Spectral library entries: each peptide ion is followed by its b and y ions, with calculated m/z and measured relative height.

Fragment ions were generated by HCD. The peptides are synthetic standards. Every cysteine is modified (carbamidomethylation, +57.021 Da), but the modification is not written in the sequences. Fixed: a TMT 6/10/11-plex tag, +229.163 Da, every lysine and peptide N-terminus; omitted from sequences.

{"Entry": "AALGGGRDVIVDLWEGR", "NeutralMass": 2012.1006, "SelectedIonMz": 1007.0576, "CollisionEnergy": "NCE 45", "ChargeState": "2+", "x": [175.119, 232.140, 301.207, 361.183, 372.244, 464.264, 485.328, 542.350, 547.262, 599.371, 619.875, 656.393, 660.346, 677.388, 775.373, 812.494, 927.521, 987.526, 1026.589, 1086.594, 1353.769], "abundance": [490, 630, 1000, 110, 600, 140, 440, 240, 80, 80, 50, 90, 750, 290, 70, 60, 150, 60, 50, 140, 300], "assignment": ["y1", "y2", "b1", "y3", "b2", "b8++", "b3", "b4", "y4", "b5", "b11++", "b6", "y5", "b12++", "y6", "b7", "b8", "y8", "b9", "y9", "b12"]}

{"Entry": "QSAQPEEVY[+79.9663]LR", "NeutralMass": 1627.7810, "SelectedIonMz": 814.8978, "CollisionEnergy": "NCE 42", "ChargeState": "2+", "x": [175.119, 288.203, 358.229, 445.261, 516.298, 531.233, 630.301, 644.357, 759.344, 870.452, 985.439, 999.494, 1098.563, 1184.535, 1271.567, 1341.593], "abundance": [850, 150, 720, 530, 570, 120, 280, 1000, 70, 130, 340, 180, 50, 50, 80, 10], "assignment": ["y1", "y2", "b1", "b2", "b3", "y3", "y4", "b4", "y5", "b6", "y7", "b7", "b8", "y9", "y10", "b9"]}

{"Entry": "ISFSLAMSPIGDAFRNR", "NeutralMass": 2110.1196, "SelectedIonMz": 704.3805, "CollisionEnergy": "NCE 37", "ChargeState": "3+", "x": [175.119, 289.162, 332.188, 343.254, 389.701, 418.212, 430.286, 523.281, 566.797, 577.355, 632.317, 663.369, 664.387, 667.835, 724.377, 767.893, 777.471, 835.417, 841.428, 848.508, 884.944, 911.990, 969.011, 979.548, 1045.554, 1066.580, 1132.586, 1448.766], "abundance": [270, 60, 1000, 260, 30, 80, 140, 310, 170, 140, 40, 180, 430, 40, 60, 30, 430, 110, 40, 660, 270, 40, 80, 280, 110, 130, 40, 50], "assignment": ["y1", "y2", "y5++", "b1", "y6++", "y7++", "b2", "y9++", "y10++", "b3", "y11++", "y5", "b4", "y12++", "y13++", "y14++", "b5", "y7", "y15++", "b6", "y16++", "b15++", "b16++", "b7", "y9", "b8", "y10", "b12"]}

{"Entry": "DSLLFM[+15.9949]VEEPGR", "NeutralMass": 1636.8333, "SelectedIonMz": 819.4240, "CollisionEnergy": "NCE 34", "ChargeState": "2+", "x": [175.119, 232.140, 329.193, 345.197, 432.229, 458.236, 545.313, 587.278, 658.397, 686.347, 805.466, 833.382, 952.501, 980.451, 1051.570, 1093.535, 1180.612, 1293.651, 1309.655], "abundance": [160, 10, 1000, 300, 200, 260, 270, 40, 340, 60, 200, 10, 40, 20, 10, 10, 20, 20, 30], "assignment": ["y1", "y2", "y3", "b1", "b2", "y4", "b3", "y5", "b4", "y6", "b5", "y7", "b6", "y8", "b7", "y9", "b8", "y11", "b9"]}